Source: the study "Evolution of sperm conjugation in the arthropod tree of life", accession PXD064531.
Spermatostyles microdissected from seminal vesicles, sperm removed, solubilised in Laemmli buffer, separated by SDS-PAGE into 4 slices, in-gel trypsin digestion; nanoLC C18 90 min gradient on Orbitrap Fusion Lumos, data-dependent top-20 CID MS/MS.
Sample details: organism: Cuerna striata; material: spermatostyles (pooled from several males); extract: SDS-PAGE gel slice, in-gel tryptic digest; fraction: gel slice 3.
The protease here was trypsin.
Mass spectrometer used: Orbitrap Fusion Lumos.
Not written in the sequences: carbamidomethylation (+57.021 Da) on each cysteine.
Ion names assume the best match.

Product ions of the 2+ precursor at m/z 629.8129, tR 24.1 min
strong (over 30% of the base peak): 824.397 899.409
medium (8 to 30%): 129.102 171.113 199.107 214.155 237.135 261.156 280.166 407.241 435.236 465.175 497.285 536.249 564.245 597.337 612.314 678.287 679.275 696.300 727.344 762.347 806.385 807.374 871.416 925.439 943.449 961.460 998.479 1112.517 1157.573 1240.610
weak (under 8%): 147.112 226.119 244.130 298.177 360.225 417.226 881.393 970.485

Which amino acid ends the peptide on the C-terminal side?
Residue: lysine (K).

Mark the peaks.
y1+ +K = 147.112, y2+ +N = 261.156, y3+ +V = 360.225, y4+ +H = 497.285, y5+ +D = 612.314, y6+ +N[Deamidated] = 727.344, y7+ +P = 824.397, y8+ +H = 961.460, y10+ +PV = 1157.573, b2+ +TP = 199.107, b3+ +V = 298.177, b4+ +H = 435.236, b7+ +PN[Deamidated]D = 762.347, b8+ +H = 899.409, b9+ +V = 998.479, b10+ +N = 1112.517, y1-H2O+ = 129.102, y2-NH3+ = 244.130, y7-H2O+ = 806.385, y7-NH3+ = 807.374, y8-H2O+ = 943.449, b3-H2O+ = 280.166, b4-H2O+ = 417.226, b8-H2O+ = 881.393, a2+ = 171.113, a4+ = 407.241, a9+ = 970.485, int. VH = 237.135, int. HPN[Deamidated]D = 465.175, int. PN[Deamidated]DHV = 564.245, int. PN[Deamidated]DHVN = 678.287

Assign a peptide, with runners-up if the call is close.
  TPVHPN[Deamidated]DHVNK: 0.98